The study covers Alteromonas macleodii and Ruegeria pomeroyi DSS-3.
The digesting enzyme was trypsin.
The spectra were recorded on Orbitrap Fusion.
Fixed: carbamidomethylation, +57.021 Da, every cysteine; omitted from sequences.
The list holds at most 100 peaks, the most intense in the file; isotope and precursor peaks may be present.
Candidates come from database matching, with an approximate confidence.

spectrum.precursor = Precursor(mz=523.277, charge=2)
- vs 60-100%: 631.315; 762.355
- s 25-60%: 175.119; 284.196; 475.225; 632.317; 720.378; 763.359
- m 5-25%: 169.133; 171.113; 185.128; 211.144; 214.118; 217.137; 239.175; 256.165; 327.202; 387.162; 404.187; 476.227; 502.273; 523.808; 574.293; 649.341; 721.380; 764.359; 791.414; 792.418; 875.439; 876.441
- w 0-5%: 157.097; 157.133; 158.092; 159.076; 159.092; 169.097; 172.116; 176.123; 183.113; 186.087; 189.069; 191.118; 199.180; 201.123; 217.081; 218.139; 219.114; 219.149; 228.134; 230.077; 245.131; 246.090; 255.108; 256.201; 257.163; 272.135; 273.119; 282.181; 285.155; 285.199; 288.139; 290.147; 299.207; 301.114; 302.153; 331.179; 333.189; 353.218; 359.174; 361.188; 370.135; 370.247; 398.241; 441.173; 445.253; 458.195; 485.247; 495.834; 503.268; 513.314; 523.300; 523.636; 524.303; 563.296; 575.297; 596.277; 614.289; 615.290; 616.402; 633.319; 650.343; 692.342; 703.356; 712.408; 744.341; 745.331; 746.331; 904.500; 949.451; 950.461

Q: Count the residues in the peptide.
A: 10 residues in total.

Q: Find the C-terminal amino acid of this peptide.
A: Arginine (R)

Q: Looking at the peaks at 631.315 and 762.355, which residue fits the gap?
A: Observed 131.040, residue mass 131.040, matched to methionine (M).

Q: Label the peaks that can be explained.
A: int. GV at 157.097, y1-NH3 at 158.092, b2 at 171.113, b2 13C at 172.116, y1 at 175.119, y1 13C at 176.123, int. AN at 186.087, int. MG at 189.069, int. IM-CO at 217.137, int. IM-CO 13C at 218.139, int. GVA at 228.134, int. ND at 230.077, int. IM at 245.131, a3 at 256.201, y2-H2O at 272.135, y2-NH3 at 273.119, b3 at 284.196, int. VAN at 285.155, b3 13C at 285.199, int. MGV at 288.139, y2 at 290.147, int. AND at 301.114, int. IMG at 302.153, int. MGVA at 359.174, y3-NH3 at 387.162, y3 at 404.187, y4-NH3 at 458.195, y4 at 475.225, y4 13C at 476.227, y5 at 574.293, y5 13C at 575.297, y6-NH3 at 614.289, y6-NH3 13C at 615.290, y6 at 631.315, y6 13C at 632.317, y6 13C2 at 633.319, y7-H2O at 744.341, y7-NH3 at 745.331, y7-NH3 13C at 746.331, y7 at 762.355, y7 13C at 763.359, y7 13C2 at 764.359, y8 at 875.439, y8 13C at 876.441

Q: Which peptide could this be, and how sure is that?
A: GLIMGVANDR (firm)
Probable co-eluting peptide: AALAAFGGVNR, charge 2, m/z 523.79; its peaks: b3 at 256.165, b4 at 327.202, b5 at 398.241, y4 at 445.253, y5 at 502.273, y6 at 649.341, y7 at 720.378, y8 at 791.414, y9 at 904.500